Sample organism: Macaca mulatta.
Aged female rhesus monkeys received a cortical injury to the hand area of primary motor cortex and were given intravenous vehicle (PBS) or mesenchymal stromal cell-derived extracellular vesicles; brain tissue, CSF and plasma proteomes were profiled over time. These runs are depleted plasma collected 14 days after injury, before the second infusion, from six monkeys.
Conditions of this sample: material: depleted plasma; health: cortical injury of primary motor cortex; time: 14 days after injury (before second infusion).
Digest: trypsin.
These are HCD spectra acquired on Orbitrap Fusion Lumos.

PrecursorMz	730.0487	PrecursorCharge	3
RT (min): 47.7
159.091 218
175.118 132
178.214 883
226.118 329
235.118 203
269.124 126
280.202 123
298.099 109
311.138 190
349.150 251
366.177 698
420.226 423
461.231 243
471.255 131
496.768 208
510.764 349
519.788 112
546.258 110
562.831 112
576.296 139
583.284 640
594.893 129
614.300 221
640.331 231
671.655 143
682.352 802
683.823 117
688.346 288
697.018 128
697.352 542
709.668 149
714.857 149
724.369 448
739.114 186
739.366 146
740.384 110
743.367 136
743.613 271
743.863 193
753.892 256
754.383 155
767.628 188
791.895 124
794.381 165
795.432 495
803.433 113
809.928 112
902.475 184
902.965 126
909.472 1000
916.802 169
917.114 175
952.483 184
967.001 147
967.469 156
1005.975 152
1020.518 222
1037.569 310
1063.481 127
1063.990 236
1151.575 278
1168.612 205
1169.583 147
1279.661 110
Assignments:
y1 +R 175.118
y5 583.284
y6 +V 682.352
y7 +I 795.432
y8 +N 909.472
y9 +K 1037.569
y10 +M 1168.612
y15++ 902.475
y16++ +E 967.001
b8++ 461.231
b9 +V 1020.518
b9++ 510.764
b10 +M 1151.575
b10++ 576.296
b11 +K 1279.661
b11++ 640.331
b12++ +N 697.352
b13++ +I 753.892
b14++ +V 803.433
b12-H2O++ 688.346
parent-NH3+++ 724.369
internal-VEH 366.177
Interpretation: VGVEHRDQVMKNIVSGYTR
Estimated probability: 0.99
Not ruled out: none
PTMs: none
Molecular formula: C93H154N30O29S
Calculated monoisotopic mass: 2187.1219 Da
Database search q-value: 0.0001
Protein match: Complement C3 (LOC714514, A0A5F7ZKP5)
Stretches of unproven order: V1-V3, H5-Q8, S15-T18